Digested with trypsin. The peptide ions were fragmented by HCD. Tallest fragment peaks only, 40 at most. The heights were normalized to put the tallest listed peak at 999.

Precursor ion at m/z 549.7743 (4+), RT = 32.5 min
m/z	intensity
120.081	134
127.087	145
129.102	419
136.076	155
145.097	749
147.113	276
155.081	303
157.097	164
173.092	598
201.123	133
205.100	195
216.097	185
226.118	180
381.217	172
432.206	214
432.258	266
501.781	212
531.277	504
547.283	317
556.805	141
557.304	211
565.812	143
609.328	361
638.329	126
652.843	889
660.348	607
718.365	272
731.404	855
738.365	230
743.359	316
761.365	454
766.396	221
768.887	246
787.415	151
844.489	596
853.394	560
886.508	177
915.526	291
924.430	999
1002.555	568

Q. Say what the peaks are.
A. y1 +K at 147.113, y3 +ER at 432.258, y4 +D at 547.283, y6 +AL at 731.404, y7 +L at 844.489, y8 +A at 915.526, y9 +S at 1002.555, y9^2+ at 501.781, y10^2+ +Q at 565.812, y11^2+ +S at 609.328, y12^2+ +S at 652.843, y13^2+ +M at 718.365, y14^2+ +T at 768.887, b4 at 432.206, b5 +V at 531.277, b7 +ET at 761.365, y1-H2O at 129.102, y10-H2O^2+ at 556.805, y10-NH3^2+ at 557.304, b7-H2O at 743.359, int. SQ at 216.097

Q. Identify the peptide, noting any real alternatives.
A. KTSDVETMSSQSALALDERK, 0.99

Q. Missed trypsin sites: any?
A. Count: 2. Location: after K1 and R19.

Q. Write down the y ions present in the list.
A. y1, y3, y4, y6, y7, y8, y9, y10, y11, y12, y13 and y14.